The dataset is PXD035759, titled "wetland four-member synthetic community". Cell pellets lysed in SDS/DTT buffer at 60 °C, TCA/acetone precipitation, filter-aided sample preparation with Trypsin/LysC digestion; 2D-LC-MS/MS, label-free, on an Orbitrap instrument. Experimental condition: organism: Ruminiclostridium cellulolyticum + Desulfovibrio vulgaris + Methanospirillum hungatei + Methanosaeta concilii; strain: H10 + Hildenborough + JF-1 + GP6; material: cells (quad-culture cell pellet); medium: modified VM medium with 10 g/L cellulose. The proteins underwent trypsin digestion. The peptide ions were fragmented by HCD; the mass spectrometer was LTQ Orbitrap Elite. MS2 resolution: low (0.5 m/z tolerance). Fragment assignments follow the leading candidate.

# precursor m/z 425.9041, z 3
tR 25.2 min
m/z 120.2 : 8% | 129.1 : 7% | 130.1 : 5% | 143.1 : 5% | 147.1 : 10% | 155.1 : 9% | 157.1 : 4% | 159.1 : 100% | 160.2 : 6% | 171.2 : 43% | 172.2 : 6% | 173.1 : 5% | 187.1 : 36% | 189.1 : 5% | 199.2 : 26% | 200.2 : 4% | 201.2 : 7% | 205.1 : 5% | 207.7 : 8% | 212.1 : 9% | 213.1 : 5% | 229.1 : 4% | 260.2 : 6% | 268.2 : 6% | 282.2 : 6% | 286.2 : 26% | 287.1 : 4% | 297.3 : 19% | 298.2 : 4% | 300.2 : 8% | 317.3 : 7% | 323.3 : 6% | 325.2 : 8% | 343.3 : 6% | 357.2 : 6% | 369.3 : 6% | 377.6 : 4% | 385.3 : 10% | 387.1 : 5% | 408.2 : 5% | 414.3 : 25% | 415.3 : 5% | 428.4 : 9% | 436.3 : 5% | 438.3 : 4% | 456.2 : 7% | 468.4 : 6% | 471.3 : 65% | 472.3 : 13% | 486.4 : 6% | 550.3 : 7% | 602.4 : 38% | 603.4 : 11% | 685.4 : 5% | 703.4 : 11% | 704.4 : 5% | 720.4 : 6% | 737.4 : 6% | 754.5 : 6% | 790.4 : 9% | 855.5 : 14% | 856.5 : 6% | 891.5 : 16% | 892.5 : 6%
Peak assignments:
y1 147.1
y2 260.2
y3 317.3
y4 414.3
y4++ 207.7
y5 471.3
y6 602.4
y7 703.4
y8 790.4
y9 891.5
b2 187.1
b3 286.2
b4 385.3
b5 486.4
y1-H2O 129.1
y3-NH3 300.2
y7-H2O 685.4
b3-H2O 268.2
b5-H2O 468.4
a2 159.1
y4 isotope 415.3
y5 isotope 472.3
y6 isotope 603.4
y7 isotope 704.4
y9 isotope 892.5
Rank 1: SVVVTSTMGPGIK
Estimated confidence: 0.99
PTMs: none; Intensity explained: 59%; Taxon: Ruminiclostridium cellulolyticum; Precursor neutral mass: 1274.690 Da; Residues the ladder does not order: S1-V2